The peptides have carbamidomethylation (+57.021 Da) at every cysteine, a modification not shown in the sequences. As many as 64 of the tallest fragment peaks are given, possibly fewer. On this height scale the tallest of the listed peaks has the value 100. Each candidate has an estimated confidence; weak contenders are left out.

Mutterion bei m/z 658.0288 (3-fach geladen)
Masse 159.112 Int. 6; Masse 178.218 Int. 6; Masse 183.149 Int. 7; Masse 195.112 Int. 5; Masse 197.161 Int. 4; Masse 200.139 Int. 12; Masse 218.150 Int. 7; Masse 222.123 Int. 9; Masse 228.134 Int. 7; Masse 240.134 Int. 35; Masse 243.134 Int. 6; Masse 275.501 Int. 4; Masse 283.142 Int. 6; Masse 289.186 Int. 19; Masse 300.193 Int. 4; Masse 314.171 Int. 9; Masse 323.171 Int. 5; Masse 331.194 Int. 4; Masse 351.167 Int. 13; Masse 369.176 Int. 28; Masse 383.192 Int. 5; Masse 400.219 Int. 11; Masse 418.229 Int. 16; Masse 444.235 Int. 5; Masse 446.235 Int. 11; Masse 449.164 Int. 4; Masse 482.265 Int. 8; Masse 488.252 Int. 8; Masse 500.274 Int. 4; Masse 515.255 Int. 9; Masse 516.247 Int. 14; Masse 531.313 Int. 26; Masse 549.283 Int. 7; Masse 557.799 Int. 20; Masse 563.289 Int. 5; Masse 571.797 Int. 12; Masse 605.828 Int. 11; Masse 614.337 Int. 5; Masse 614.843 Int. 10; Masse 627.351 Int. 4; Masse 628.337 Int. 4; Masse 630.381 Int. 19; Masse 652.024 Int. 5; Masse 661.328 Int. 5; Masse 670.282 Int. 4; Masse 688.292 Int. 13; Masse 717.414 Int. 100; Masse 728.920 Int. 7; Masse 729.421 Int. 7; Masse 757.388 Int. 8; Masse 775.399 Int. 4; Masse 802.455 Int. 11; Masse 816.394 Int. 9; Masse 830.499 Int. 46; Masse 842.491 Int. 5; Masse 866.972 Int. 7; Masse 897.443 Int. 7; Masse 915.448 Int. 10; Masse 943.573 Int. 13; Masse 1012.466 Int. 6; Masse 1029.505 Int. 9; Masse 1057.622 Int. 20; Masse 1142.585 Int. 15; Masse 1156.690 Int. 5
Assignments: y2 218.15, y3 289.19, y4 418.23, y5 531.31, y6 630.38, y7 717.41, y8 830.50, y9 943.57, y10 1057.62, y11 1156.69, y14²⁺ 728.92, y15²⁺ 802.46, y16²⁺ 866.97, b2 240.13, b3 369.18, b4 516.25, b6 688.29, b7 816.39, b8 915.45, b9 1029.51, b9²⁺ 515.26, b10 1142.59, b10²⁺ 571.80, b11²⁺ 628.34, y2-H2O 200.14, y4-H2O 400.22, b2-H2O 222.12, b3-H2O 351.17, b6-H2O 670.28, b8-H2O 897.44, b9-NH3 1012.47, b10-NH3²⁺ 563.29, a4 488.25, precursor-H2O³⁺ 652.02, NL internal 228.13, LE internal 243.13, LSV internal 300.19, LEA internal 314.17, EFGD internal 449.16, y14²⁺ iso1 729.42
Peptide call: (-18.01)-EKEFGDKVNLLSVLEAAK (leaning, 75%)
Neutral mass: 1971.065 Da

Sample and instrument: The specimen is from Homo sapiens. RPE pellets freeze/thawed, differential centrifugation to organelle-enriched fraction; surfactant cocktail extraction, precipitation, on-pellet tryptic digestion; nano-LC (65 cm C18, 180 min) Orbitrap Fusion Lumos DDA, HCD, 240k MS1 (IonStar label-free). The sample: material: retinal pigment epithelium, organelle-enriched fraction; clinical group: no AMD (Minnesota Grading System stage 1). Proteolytic enzyme: trypsin. Data were collected on Orbitrap Fusion Lumos.